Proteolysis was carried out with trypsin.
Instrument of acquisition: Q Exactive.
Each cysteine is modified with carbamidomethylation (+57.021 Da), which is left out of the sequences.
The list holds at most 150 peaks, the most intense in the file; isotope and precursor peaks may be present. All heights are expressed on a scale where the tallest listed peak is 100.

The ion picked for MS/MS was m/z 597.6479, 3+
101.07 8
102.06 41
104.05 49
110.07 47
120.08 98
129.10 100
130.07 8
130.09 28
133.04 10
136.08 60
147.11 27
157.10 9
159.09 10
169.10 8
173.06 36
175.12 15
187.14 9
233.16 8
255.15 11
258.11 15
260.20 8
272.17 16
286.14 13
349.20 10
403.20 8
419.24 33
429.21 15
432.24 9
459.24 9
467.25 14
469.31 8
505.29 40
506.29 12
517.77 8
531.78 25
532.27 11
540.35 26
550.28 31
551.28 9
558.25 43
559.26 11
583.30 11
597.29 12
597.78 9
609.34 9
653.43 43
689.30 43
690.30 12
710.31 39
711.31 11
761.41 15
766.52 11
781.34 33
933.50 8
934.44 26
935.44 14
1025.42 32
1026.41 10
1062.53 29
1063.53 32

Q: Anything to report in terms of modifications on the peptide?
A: The answer is no.

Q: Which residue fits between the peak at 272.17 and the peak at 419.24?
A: The gap amounts to 147.07; the matching residue is phenylalanine (F) at residue mass 147.07.

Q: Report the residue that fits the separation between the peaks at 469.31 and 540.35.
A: It works out to 71.04, which fits alanine (A) (residue mass 71.04).

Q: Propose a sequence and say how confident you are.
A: KGGLIALLDEACMFPR (confident)

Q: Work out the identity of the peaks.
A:
mz,ion
102.06,imm. E
104.05,imm. M
120.08,imm. F
133.04,imm. C(cam)
169.10,b2-17
175.12,y1
255.15,y2-17
272.17,y2
419.24,y3
469.31,b5
532.27,y4-18
540.35,b6
550.28,y4
551.28,y4+i
653.43,b7
710.31,y5
711.31,y5+i
766.52,b8
781.34,y6
1025.42,y8

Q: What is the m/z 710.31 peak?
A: The peak at m/z 710.31 is the ion y5, which here means the last 5 residues (CMFPR), charge 1+.

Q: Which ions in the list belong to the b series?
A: b5, b6, b7 and b8.